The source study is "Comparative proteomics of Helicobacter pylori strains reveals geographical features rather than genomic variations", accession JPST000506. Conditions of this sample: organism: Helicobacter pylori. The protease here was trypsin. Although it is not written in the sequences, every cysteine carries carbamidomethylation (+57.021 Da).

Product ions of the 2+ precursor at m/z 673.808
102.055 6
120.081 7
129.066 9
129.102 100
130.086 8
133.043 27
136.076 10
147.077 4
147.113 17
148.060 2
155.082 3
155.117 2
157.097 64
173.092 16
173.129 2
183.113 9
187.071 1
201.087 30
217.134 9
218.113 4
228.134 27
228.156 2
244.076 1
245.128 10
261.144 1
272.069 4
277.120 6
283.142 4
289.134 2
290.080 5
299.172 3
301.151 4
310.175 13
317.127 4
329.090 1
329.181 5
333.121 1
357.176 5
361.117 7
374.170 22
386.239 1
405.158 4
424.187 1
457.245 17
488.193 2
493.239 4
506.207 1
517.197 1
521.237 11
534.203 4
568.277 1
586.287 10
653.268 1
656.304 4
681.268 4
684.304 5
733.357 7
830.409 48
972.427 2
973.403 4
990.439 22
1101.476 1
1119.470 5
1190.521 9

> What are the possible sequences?
GVAECPFEFYK
P(correct): 99%

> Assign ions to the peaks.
[(102.06, "Imm-E"), (120.08, "Imm-F"), (129.10, "a2"), (130.09, "y1-17"), (133.04, "Imm-C(cam)"), (136.08, "Imm-Y"), (147.11, "y1"), (157.10, "b2"), (173.09, "AE-28 internal"), (201.09, "AE internal"), (217.13, "PF-28 internal"), (228.13, "b3"), (245.13, "PF internal"), (272.07, "EC-18 internal"), (277.12, "FE internal"), (290.08, "EC internal"), (310.18, "y2"), (329.18, "a4"), (357.18, "b4"), (361.12, "AEC internal"), (374.17, "PFE internal"), (405.16, "CPF internal"), (424.19, "FEF internal"), (457.25, "y3"), (521.24, "PFEF internal"), (534.20, "ECPF internal"), (568.28, "y4-18"), (586.29, "y4"), (684.30, "PFEFY internal"), (733.36, "y5"), (830.41, "y6"), (972.43, "y7-18"), (973.40, "y7-17"), (990.44, "y7"), (1101.48, "y8-18"), (1190.52, "y9")]

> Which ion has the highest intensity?
Ion a2 is the peak at m/z 129.102: the first 2 residues (GV), charge 1+, minus CO.

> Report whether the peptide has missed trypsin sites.
No missed sites.

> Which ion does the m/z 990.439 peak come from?
That peak, m/z 990.439, is y7: the last 7 residues (CPFEFYK), charge 1+.